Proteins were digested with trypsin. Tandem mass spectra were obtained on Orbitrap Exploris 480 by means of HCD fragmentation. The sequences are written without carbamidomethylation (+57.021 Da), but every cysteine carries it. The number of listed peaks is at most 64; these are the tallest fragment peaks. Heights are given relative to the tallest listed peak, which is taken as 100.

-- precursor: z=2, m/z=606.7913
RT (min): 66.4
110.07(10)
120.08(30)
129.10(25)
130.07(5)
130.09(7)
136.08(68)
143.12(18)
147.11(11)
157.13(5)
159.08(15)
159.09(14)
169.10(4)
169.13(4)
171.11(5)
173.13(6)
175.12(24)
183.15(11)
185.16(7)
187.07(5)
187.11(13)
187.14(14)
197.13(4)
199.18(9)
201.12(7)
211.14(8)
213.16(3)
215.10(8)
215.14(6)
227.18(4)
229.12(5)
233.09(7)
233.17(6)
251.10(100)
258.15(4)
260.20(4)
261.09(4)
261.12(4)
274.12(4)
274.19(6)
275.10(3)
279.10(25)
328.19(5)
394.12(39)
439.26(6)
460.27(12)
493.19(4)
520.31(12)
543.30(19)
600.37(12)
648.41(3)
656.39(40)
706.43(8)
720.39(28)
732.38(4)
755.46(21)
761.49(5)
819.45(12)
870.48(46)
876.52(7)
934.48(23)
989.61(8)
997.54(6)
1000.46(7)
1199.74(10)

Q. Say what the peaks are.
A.
ion	m/z
y1	175.12
y2	274.19
y3	460.27
y5	720.39
y6	819.45
y7	934.48
b2	279.10
b3	394.12
b4	493.19
y4-CH4SO	543.30
y5-CH4SO	656.39
y6-CH4SO	755.46
y7-CH4SO	870.48
b2-H2O	261.09
a2	251.10
internal VI-CO	185.16
internal DV-CO	187.11
internal VI	213.16
internal DV	215.10
internal IM[Oxidation]	261.12
internal DVI	328.19
immonium Y	136.08
immonium W	159.09

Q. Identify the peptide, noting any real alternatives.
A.
  DYDVIM[Oxidation]WVR - 0.99

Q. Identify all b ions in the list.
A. b2, b3 and b4.

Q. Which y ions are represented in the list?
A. y1, y2, y3, y5, y6 and y7.

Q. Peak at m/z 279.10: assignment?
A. m/z: 279.10 | Ion: b2 | Description: the first 2 residues (DY), charge 1+

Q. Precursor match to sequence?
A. Since the calculated m/z is 606.7895, the error works out to +2.9 ppm.